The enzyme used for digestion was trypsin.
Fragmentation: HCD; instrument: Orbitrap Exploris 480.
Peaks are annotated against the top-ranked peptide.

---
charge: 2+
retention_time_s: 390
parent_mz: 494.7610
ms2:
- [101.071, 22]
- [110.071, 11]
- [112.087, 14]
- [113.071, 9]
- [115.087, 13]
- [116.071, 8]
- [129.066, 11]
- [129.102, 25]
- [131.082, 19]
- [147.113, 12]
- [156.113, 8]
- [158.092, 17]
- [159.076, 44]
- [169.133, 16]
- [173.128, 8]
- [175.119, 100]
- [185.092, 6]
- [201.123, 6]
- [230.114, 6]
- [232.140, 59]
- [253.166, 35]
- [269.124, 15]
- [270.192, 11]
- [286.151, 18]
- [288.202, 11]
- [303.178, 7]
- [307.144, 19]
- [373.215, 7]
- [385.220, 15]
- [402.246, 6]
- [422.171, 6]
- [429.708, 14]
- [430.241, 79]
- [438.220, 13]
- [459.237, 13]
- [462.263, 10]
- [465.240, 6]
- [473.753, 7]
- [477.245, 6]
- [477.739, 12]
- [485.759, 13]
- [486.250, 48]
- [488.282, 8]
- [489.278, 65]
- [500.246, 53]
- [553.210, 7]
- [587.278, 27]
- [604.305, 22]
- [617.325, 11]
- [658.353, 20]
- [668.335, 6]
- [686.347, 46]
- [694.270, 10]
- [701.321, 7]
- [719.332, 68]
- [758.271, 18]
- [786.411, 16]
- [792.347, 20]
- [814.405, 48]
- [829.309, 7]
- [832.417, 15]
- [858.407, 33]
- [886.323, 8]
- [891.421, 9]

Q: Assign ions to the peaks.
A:
101.071 imm(Q)
112.087 imm(R-NH3)
158.092 y1-NH3+
175.119 y1+
253.166 b2-NH3+
270.192 b2+
286.151 y2-NH3+
303.178 y2+
385.220 b3+
402.246 y3+
429.708 y7-NH3++
438.220 y7++
485.759 parent-H2O++
486.250 parent-NH3++
489.278 y4+
500.246 b4+
587.278 b5+
604.305 y5+
658.353 a6+
668.335 b6-H2O+
686.347 b6+
701.321 y6-H2O+
719.332 y6+
786.411 a7+
814.405 b7+
858.407 y7-NH3+

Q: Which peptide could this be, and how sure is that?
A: IRDDSVQR
Confidence: almost certain

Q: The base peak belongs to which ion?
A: m/z 175.119 = y1+; the last residue (R), charge 1+.

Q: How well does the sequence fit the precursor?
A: The expected m/z is 494.7622, making the error -2.3 ppm.

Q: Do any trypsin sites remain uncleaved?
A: Yes; the enzyme missed 1, after R2.